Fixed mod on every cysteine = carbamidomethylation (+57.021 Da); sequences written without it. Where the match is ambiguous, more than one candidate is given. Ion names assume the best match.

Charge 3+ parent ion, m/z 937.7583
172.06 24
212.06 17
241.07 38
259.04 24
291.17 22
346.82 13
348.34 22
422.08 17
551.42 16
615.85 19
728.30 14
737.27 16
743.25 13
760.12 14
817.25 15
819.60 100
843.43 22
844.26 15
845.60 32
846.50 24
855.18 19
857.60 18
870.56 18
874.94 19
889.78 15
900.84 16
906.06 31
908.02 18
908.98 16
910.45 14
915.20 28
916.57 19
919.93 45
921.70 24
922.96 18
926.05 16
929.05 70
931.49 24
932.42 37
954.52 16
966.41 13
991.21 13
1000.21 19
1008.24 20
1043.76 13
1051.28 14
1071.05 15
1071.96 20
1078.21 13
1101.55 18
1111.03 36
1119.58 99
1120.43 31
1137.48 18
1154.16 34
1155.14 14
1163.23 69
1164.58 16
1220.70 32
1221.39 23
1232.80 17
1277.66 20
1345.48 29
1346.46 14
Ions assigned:
y2 212.06
y3 348.34
y7 843.43
y9 1101.55
y9++ 551.42
y10++ 615.85
y11 1345.48
y15++ 910.45
y18++ 1071.05
y19++ 1119.58
y20++ 1163.23
y21++ 1220.70
b2 172.06
b3 259.04
b8 728.30
b22++ 1232.80
y20-H2O++ 1154.16
b3-H2O 241.07
y7 iso1 844.26
y11 iso1 1346.46
Possible identities: {"NGSLDSPGK(+8.01)QDTEEDEEEDEK(+8.01)DK(+8.01)GK(+8.01)": 0.99}
Mods: a heavy SILAC label on K9, a heavy SILAC label on K21, a heavy SILAC label on K23 and a heavy SILAC label on K25 | Protein match: Nuclear migration protein nudC (NUDC, Q9Y266)

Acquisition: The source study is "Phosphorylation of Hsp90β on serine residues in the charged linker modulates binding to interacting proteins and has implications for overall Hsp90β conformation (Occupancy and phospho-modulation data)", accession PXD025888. Sample organism: Homo sapiens. Instrument used: Orbitrap Fusion. Fragment tolerance: 0.5 m/z.